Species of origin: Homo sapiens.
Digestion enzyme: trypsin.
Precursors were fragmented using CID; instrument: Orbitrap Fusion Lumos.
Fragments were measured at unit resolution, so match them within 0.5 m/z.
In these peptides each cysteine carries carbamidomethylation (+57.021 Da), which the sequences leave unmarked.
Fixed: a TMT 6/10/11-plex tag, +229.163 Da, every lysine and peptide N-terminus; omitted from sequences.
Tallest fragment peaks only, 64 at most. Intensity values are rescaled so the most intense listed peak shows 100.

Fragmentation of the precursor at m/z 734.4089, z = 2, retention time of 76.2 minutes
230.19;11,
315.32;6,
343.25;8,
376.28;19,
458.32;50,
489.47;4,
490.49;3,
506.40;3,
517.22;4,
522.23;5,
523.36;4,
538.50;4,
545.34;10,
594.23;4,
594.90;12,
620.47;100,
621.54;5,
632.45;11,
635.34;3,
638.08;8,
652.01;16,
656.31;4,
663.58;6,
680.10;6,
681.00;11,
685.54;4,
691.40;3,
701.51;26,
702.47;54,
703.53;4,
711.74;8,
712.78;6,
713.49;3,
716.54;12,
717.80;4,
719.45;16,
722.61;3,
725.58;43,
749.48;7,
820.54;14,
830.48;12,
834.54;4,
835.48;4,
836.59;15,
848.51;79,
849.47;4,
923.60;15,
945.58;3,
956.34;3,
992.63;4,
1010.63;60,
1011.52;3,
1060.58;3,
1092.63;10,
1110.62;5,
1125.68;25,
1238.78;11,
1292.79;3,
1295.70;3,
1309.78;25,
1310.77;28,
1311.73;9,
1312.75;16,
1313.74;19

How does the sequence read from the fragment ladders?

For precursor m/z 734.4089 and charge 2+: neutral mass 1466.803 Da.

Reading the y ions from the C-terminus, with water plus a proton (19.018) as the start:
y1 376.28: +357.26 = K(+229.16)
y3 620.47: +244.19 = tentatively D + E, or F + P, or L/I + M, or M(+15.99) + P, order unknown
y4 749.48: +129.01 = E
y5 836.59: +87.11 = S
y6 923.60: +87.01 = S
y7 1010.63: +87.03 = S
y8 1125.68: +115.05 = D
Going from the last y ion to the whole peptide (MH+): 342.13 = L/I with the terminal +229.16

b fragments, read from the N-terminus, starting with one proton (1.007):
b1 343.25: +342.24 = L/I with the terminal +229.16
b2 458.32: +115.07 = D
b3 545.34: +87.02 = S
b4 632.45: +87.11 = S
b5 719.45: +87.00 = S
b6 848.51: +129.06 = E
b7 945.58: +97.07 = P
b8 1092.63: +147.05 = F
From the last b ion to the whole peptide (MH+, less water): 357.17 = K(+229.16)

The assignment is LDSSSEPFK, and calculation gives its mass as 1466.802 Da. The masses do not tell L from I, so that choice is not read from the ladders.

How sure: confident, 99%
Labelled peaks:
* 315.32 = a1+
* 343.25 = b1+
* 376.28 = y1+
* 458.32 = b2+
* 506.40 = y2-NH3+
* 545.34 = b3+
* 620.47 = y3+
* 621.54 = y3+ isotope
* 632.45 = b4+
* 691.40 = a5+
* 701.51 = b5-H2O+
* 719.45 = b5+
* 725.58 = precursor-H2O++
* 749.48 = y4+
* 820.54 = a6+
* 830.48 = b6-H2O+
* 836.59 = y5+
* 848.51 = b6+
* 849.47 = b6+ isotope
* 923.60 = y6+
* 945.58 = b7+
* 992.63 = y7-H2O+
* 1010.63 = y7+
* 1011.52 = y7+ isotope
* 1092.63 = b8+
* 1125.68 = y8+